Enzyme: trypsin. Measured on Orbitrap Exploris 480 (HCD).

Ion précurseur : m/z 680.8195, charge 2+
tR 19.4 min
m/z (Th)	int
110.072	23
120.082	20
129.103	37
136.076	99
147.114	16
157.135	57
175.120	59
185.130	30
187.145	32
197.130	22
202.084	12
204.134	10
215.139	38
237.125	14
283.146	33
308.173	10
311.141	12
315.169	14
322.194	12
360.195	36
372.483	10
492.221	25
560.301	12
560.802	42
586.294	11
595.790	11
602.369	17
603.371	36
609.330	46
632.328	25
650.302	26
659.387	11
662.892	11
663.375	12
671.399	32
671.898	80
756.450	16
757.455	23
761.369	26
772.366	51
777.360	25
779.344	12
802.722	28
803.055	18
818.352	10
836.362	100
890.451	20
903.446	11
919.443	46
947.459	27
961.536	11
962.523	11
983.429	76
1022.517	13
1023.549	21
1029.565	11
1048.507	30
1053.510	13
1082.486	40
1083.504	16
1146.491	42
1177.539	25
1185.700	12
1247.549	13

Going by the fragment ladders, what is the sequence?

For the precursor at m/z 680.8195 in charge state 2+, the neutral mass is 1359.624 Da.

y series read C-terminus first; origin at water plus a proton (19.018):
y1 175.120: +156.102 = R
y ion 650.302: +475.182 = residues left unassigned
y ion 779.344: +129.042 = E
y ion 836.362: +57.018 = G
y ion 983.429: +147.067 = F
y ion 1146.491: +163.062 = Y
y ion 1247.549: +101.058 = T
Taking the last y ion from MH+ leaves 113.08 = L/I

The steps fix LTYFGE[475.182 Da]R, where a mass stands for residues that they leave open. L = Leu or Ile.

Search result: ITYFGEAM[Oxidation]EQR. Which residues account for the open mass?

475.182 = AM[Oxidation]EQ (calculated 475.174)
Its calculated mass is 1359.613 Da, and the precursor gives 1359.624.

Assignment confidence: high, 99%
Peak labels: 120.082 is F immonium, 136.076 is Y immonium, 175.120 is y(1), 187.145 is a(2), 197.130 is b(2)-H2O, 215.139 is b(2), 360.195 is b(3)-H2O, 492.221 is y(8)++, 586.294 is y(5)-CH4SO, 650.302 is y(5), 772.366 is y(7)-CH4SO, 779.344 is y(6), 818.352 is y(7)-H2O, 836.362 is y(7), 983.429 is y(8), 1146.491 is y(9), 1247.549 is y(10)